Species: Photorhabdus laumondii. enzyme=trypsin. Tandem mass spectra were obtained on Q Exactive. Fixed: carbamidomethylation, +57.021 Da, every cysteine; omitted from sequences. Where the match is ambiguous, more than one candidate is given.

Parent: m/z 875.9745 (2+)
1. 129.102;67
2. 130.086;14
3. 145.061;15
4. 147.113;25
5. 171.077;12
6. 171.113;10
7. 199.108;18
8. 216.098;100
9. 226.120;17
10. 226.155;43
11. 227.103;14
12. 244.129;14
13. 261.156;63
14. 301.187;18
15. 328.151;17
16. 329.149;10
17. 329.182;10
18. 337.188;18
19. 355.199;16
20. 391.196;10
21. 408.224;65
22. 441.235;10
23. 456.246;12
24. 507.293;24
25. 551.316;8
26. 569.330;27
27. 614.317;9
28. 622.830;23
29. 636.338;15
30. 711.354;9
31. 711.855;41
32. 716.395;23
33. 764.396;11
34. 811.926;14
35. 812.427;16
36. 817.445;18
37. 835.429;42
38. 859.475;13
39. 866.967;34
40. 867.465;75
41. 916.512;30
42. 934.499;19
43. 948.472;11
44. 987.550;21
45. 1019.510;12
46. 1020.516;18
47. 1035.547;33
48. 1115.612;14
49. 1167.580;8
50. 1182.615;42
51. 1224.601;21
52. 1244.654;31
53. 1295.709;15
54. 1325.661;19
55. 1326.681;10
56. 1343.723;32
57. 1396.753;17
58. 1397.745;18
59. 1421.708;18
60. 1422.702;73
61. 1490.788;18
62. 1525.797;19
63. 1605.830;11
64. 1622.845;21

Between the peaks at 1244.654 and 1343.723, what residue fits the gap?
The gap amounts to 99.069; the matching residue is valine (V) at residue mass 99.068.

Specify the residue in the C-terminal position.
Lysine (K)

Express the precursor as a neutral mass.
Result 1749.934 Da; calc: (m/z − 1.00728) × 2.

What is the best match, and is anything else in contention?
KPETLFTVAQEVFNK
How sure: high, 99%

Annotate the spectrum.
129.102  y1-H2O
130.086  y1-NH3
147.113  y1
171.113  int. VA
199.108  int. PE-CO
226.155  b2
227.103  int. PE
244.129  y2-NH3
261.156  y2
328.151  int. PET
329.149  int. AQE
337.188  b3-H2O
355.199  b3
391.196  y3-NH3
408.224  y3
441.235  int. PETL
456.246  b4
507.293  y4
551.316  b5-H2O
569.330  b5
614.317  b11-NH3 2+
622.830  b11 2+
636.338  y5
716.395  b6
764.396  y6
811.926  y14 2+
812.427  y14 2+ 13C
817.445  b7
835.429  y7
866.967  parent-H2O 2+
867.465  parent-NH3 2+
916.512  b8
934.499  y8
987.550  b9
1035.547  y9
1115.612  b10
1182.615  y10
1244.654  b11
1295.709  y11
1343.723  b12
1396.753  y12
1397.745  y12 13C
1490.788  b13
1525.797  y13
1605.830  y14-NH3
1622.845  y14
Probably mixed in: SGALPTGFALMDEAELK, 2+, precursor 875.44. Ions: b2 145.061, b3 216.098, b4 329.182, y8 948.472, y9 1019.510, y13 1421.708